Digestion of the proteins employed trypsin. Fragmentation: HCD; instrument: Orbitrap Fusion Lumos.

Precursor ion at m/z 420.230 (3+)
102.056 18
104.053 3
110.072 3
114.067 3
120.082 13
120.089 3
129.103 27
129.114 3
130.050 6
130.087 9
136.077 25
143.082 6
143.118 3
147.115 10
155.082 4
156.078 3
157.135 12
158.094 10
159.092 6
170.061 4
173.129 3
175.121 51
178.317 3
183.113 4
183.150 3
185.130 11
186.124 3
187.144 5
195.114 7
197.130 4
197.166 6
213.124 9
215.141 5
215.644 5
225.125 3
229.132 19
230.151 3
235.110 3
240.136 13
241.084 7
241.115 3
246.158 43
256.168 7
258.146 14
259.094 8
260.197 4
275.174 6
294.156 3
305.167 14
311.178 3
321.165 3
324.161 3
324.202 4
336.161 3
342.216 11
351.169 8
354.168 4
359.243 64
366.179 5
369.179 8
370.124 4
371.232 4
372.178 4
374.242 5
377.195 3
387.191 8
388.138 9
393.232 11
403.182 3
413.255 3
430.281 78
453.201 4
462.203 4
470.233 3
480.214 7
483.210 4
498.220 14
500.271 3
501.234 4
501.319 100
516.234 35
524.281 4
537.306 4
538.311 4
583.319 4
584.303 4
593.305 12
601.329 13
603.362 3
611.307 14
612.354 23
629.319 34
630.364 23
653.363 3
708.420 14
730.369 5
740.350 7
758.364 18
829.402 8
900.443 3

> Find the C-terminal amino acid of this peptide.
Arginine [R].

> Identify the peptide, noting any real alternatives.
KEEELQ(deam)AALAR
Confidence: 0.99
Runners-up: none

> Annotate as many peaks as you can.
imm E: 102.06
imm R: 129.11
internal AA: 143.08
internal AL-CO: 157.14
y1-NH3: 158.09
y1: 175.12
internal AL: 185.13
y4²⁺: 215.64
y2-NH3: 229.13
a2: 230.15
b2-H2O: 240.14
internal EE-H2O: 241.08
y2: 246.16
internal AAL: 256.17
b2: 258.15
internal EE: 259.09
y3-NH3: 342.22
internal EEL-H2O: 354.17
y3: 359.24
b3-H2O: 369.18
internal EEL: 372.18
b3: 387.19
internal EEE: 388.14
y4-NH3: 413.26
y4: 430.28
b4-H2O: 498.22
y5: 501.32
b4: 516.23
b5-H2O: 611.31
b5: 629.32
y6: 630.36
a6: 730.37
b6-H2O: 740.35
b6: 758.36
b7: 829.40
b8: 900.44

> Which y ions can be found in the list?
y1, y2, y3, y4, y5 and y6.

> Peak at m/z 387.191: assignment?
That peak, m/z 387.191, is b3: the first 3 residues (KEE), charge 1+.

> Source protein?
Myosin-11 (MYH11, P35749), residues 1088 to 1098 (other genes whose proteins hold it: 2).